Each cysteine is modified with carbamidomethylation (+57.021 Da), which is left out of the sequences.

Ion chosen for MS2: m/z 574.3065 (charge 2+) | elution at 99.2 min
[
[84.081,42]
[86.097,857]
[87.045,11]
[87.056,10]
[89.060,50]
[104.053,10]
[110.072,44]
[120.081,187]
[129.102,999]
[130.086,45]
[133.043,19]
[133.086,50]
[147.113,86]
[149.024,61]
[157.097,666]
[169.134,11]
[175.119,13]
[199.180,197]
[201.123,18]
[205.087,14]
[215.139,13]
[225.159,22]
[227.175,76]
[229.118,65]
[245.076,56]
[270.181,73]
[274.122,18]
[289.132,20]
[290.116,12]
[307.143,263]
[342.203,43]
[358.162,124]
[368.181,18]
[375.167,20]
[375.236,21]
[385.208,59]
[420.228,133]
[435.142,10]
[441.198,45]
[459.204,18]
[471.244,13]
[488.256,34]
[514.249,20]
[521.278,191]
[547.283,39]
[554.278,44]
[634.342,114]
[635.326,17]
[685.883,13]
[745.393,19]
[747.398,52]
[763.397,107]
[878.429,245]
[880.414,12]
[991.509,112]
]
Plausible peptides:
* [Carbamyl]-ILDELTLCK: very strong
Mods: carbamylation on the N-terminus
Monoisotopic mass: 1146.5955 Da
Mass error: +2.6 ppm
Intensity explained: 78%
Backbone bonds with an ion: 8 of 8
Residues whose order the peaks leave open: none
What each peak is: 84.08 = Imm-K-NH3 | 86.10 = Imm-L/I | 129.10 = a1 | 130.09 = y1-NH3 | 133.04 = Imm-C(cam) | 147.11 = y1 | 157.10 = b1 | 201.12 = int(LD-CO) | 215.14 = int(LT) | 229.12 = int(LD) | 245.08 = int(DE) | 270.18 = b2 | 274.12 = int(LC) | 289.13 = y2-H2O | 290.12 = y2-NH3 | 307.14 = y2 | 358.16 = int(LDE) | 375.17 = int(TLC) | 385.21 = b3 | 420.23 = y3 | 471.24 = int(LDEL) | 488.26 = int(LTLC) | 514.25 = b4 | 521.28 = y4 | 745.39 = y6-H2O | 763.40 = y6 | 878.43 = y7 | 991.51 = y8

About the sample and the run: Sample organism: Homo sapiens. For digestion, trypsin was used. Fragmentation: HCD.